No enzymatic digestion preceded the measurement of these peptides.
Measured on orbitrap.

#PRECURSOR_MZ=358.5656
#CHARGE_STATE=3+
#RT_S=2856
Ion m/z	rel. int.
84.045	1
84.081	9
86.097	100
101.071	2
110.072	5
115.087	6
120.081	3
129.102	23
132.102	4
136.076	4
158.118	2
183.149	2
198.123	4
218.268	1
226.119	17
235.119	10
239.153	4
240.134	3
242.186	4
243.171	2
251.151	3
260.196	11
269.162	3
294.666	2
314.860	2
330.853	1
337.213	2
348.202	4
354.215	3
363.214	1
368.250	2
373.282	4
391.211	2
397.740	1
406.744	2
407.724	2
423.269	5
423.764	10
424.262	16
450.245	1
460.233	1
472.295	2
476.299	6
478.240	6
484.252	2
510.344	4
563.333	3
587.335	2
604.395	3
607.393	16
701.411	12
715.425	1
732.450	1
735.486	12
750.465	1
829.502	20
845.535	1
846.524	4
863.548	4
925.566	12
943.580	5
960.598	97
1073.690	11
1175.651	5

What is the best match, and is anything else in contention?
LPQKPHLKL
ID confidence: confident

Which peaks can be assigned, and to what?
ion	m/z
y1	132.102
y2	260.196
y3	373.282
y4	510.344
y5	607.393
y6	735.486
y6^2	368.250
y7	863.548
y8	960.598
b6	701.411
y2-18	242.186
y2-17	243.171
y7-17	846.524
y7-17^2	423.764
y8-17	943.580
y8-17^2	472.295
b8-17	925.566
a2	183.149
precursor	1073.690
PQ-28 internal	198.123
PQ internal	226.119
PH internal	235.119
HL internal	251.151
PHL internal	348.202
PQK internal	354.215
KPH internal	363.214
KPHL internal	476.299
immonium Q-17	84.045
immonium K-17	84.081
immonium L/I	86.097
immonium Q	101.071
immonium H	110.072

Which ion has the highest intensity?
That's immonium L/I at m/z 86.097, in other words the immonium ion of leucine or isoleucine.

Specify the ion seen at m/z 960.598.
The peak at m/z 960.598 is assigned to y8, which represents the last 8 residues (PQKPHLKL), charge 1+.

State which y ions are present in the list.
y1, y2, y3, y4, y5, y6, y7 and y8.

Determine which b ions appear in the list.
b6.